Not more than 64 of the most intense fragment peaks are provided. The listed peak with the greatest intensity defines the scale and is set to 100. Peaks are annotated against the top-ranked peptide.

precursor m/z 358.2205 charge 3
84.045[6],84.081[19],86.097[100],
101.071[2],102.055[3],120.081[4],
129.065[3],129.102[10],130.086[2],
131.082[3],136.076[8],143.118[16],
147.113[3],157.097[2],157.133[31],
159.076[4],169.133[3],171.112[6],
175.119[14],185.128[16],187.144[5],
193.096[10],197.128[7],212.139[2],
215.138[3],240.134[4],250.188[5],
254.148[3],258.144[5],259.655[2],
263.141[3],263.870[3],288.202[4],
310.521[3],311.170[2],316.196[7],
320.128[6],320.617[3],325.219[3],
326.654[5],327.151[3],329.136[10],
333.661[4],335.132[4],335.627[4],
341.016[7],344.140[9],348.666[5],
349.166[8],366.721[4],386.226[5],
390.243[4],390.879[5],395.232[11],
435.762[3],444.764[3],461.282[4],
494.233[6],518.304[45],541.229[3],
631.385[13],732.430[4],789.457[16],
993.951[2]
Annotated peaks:
mz,ion
175.119,y1
390.243,y3
461.282,y4
518.304,y5
259.655,y5 2+
631.385,y6
316.196,y6 2+
732.430,y7
366.721,y7 2+
789.457,y8
395.232,y8 2+
444.764,y9 2+
185.128,b2
386.226,y8-H2O 2+
435.762,y9-H2O 2+
157.133,a2
101.071,GA-CO internal
129.065,GA internal
129.102,VG-CO internal
131.082,GT-CO internal
143.118,AV-CO internal
157.097,VG internal
159.076,GT internal
171.112,AV internal
187.144,TI-CO internal
197.128,TI-H2O internal
215.138,TI internal
240.134,VGT-H2O internal
258.144,VGT internal
84.081,imm K-NH3
86.097,imm L/I
Assignment: LAVGTIGASKR
Conf.: 0.99
Elemental formula: C46H85N15O14
Monoisotopic mass: 1071.6400 Da
Precursor error: -0.3 ppm
Intensity explained: 71%
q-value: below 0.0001
Protein's organism: Bacillus atrophaeus

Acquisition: Taxonomy: Bacillus atrophaeus ATCC 9372. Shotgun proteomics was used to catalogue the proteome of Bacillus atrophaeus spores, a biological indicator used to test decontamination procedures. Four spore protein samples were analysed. Sample details: strain: ATCC 9372; material: spores; extract: SDS-PAGE single band, trypsin digest. The proteins had been digested by trypsin. Instrument for these spectra: Q Exactive HF.